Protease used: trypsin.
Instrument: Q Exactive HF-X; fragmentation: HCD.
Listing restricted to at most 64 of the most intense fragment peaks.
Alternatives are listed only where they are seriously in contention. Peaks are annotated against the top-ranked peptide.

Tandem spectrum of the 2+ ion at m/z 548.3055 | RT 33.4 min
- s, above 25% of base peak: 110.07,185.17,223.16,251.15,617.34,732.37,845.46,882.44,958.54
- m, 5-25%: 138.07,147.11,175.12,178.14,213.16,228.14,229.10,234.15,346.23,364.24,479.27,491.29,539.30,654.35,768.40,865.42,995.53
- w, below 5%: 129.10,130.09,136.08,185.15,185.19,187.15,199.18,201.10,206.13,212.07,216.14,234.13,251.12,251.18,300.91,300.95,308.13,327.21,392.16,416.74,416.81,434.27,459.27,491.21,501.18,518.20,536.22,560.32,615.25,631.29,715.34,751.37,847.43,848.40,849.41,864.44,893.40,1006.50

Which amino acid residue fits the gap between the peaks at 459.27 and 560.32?
The gap comes to 101.05. The residue that fits is threonine (T), residue mass 101.05.

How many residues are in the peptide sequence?
Residue count: 10.

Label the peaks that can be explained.
y1 +R at 175.12 | y4 +GNL at 459.27 | y5 +T at 560.32 | y6 +G at 617.34 | y7 +D at 732.37 | y8 +I at 845.46 | y9 +L at 958.54 | b2 +HL at 251.15 | b3 +I at 364.24 | b4 +D at 479.27 | y7-NH3 at 715.34 | b3-H2O at 346.23 | a2 at 223.16 | precursor-H2O++ at 539.30 | int NL at 228.14 | imm(H) at 110.07

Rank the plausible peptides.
{"HLIDGTGNLR": "99%"}
Further peaks fit a co-eluting peptide: VINNYGSLSK, charge 2, m/z 547.80; its peaks: y1 at 147.11 | b2 at 213.16 | y2 at 234.15 | b3 at 327.21 | y4 at 434.27 | y5 at 491.29 | y6 at 654.35 | y7 at 768.40 | y8 at 882.44 | y9 at 995.53